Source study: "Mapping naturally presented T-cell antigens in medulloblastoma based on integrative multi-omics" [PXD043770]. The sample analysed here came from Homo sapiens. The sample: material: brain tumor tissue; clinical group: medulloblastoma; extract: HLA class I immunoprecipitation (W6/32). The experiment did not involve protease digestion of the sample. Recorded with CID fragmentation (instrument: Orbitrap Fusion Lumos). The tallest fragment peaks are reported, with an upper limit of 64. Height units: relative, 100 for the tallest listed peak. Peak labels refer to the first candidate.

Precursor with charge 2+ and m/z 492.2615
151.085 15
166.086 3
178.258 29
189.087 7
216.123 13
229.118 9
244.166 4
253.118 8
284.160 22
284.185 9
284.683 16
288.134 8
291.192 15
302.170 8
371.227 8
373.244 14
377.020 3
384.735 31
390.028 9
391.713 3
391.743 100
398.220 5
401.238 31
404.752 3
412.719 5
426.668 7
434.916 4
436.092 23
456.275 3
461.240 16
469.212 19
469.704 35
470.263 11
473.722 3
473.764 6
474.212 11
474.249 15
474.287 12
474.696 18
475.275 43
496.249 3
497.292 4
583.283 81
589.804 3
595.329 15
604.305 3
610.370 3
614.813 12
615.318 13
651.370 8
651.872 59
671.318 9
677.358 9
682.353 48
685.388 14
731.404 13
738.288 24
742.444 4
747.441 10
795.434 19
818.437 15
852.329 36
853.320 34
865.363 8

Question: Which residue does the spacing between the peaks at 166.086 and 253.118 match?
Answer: The interval measures 87.032 and matches serine (S), residue mass 87.032.

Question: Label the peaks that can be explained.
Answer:
y(1)+ +F	166.086
y(2)+ +S	253.118
y(4)+ +SR	496.249
y(5)+ +S	583.283
y(6)+ +V	682.353
y(7)+ +L	795.434
y(7)++	398.220
b(2)+ +TS	189.087
b(3)+ +L	302.170
b(4)+ +V	401.238
b(7)+ +SSR	731.404
b(8)+ +S	818.437
b(3)-H2O+	284.160
b(5)-H2O+	470.263
a(4)+	373.244

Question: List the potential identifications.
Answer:
- TSLVSSRSF [secure]